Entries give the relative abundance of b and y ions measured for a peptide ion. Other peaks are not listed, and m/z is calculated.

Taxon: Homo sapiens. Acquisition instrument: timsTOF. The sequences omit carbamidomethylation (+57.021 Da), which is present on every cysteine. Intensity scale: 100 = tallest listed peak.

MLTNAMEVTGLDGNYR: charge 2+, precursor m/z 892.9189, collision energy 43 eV
338.182 39 = y2
460.222 23 = b4
509.247 57 = y4
531.260 70 = b5
624.274 36 = y5
662.300 55 = b6
737.358 33 = y6
791.343 19 = b7
794.379 27 = y7
890.411 27 = b8
895.427 39 = y8
994.495 100 = y9
1048.480 7 = b10
1123.538 14 = y10
1254.578 37 = y11
1325.615 21 = y12
1439.658 13 = y13
1540.706 28 = y14
1653.790 14 = y15

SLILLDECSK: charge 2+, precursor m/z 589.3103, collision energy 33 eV
314.207 30 = b3
394.175 55 = y3
427.292 56 = b4
523.218 29 = y4
638.245 20 = y5
751.329 69 = y6
864.413 100 = y7
977.497 39 = y8

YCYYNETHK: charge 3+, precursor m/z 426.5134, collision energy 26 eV
284.172 52 = y2
324.101 80 = b2
385.219 45 = y3
396.188 48 = y6²⁺
487.165 58 = b3
514.262 56 = y4
557.735 100 = y8²⁺
566.214 25 = b8²⁺
628.305 79 = y5
791.368 90 = y6
954.432 38 = y7

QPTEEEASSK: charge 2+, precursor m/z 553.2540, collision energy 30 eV
392.214 41 = y4
521.257 97 = y5
585.251 24 = b5
650.299 76 = y6
779.342 100 = y7
872.363 62 = b8
880.389 49 = y8